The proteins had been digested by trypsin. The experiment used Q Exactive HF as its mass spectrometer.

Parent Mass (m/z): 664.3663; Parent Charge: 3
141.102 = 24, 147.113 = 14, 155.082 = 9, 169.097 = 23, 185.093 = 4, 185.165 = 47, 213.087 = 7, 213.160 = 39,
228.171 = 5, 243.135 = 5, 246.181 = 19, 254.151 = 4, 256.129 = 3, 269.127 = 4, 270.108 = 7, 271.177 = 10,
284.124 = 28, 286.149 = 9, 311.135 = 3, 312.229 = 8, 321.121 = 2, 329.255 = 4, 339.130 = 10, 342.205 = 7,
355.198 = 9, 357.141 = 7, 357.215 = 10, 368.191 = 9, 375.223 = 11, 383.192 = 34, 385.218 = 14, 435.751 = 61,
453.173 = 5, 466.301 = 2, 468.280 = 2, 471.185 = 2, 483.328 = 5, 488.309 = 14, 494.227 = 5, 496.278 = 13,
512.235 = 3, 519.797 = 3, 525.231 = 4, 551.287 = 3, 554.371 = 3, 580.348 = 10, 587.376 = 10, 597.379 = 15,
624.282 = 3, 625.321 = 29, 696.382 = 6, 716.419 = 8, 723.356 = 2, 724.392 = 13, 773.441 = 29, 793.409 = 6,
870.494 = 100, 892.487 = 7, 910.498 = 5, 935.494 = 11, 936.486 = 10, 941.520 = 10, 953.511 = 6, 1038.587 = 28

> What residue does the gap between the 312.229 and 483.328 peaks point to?
The gap amounts to 171.099; the matching residue is lysine (K) with carbamylation at residue mass 171.101.

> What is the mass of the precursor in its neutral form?
A neutral mass of 1990.077 Da follows from (m/z − 1.00728) × 3.

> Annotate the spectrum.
{"y1 +K": 147.113, "y2 +V": 246.181, "y3 +E": 375.223, "y4 +I": 488.309, "y5 +V": 587.376, "y6 +E": 716.419, "y7 +G": 773.441, "y8 +P": 870.494, "y8++": 435.751, "y9 +A": 941.520, "y10 +P": 1038.587, "y10++": 519.797, "b2 +VI": 213.160, "b3 +V": 312.229, "b4 +K[+43.0058]": 483.328, "b5 +N": 597.379, "b9": 953.511, "y2-H2O": 228.171, "y3-H2O": 357.215, "b4-NH3": 466.301, "b5-NH3": 580.348, "b9-H2O": 935.494, "b9-NH3": 936.486, "a2": 185.165, "internal-PA-CO": 141.102, "internal-PG": 155.082, "internal-PA": 169.097, "internal-SP": 185.093, "internal-PD": 213.087, "internal-IE": 243.135, "internal-SPA": 256.129, "internal-PDG": 270.108, "internal-VK[+43.0058]": 271.177, "internal-PGE": 284.124, "internal-K[+43.0058]N": 286.149, "internal-EVI": 342.205, "internal-PDGS": 357.141, "internal-PGEV": 383.192, "internal-VK[+43.0058]N": 385.218, "internal-PGEVI": 496.278, "internal-PDGSPA": 525.231, "internal-PAPGEV": 551.287, "internal-PGEVIE": 625.321}

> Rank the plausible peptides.
1) VIVK[+43.0058]NPDGSPAPGEVIEVK: 90%

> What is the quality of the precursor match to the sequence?
Since the calculated m/z is 664.3651, the error works out to +1.8 ppm.

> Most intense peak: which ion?
The signal at m/z 870.494 corresponds to y8, namely the last 8 residues (PGEVIEVK), charge 1+.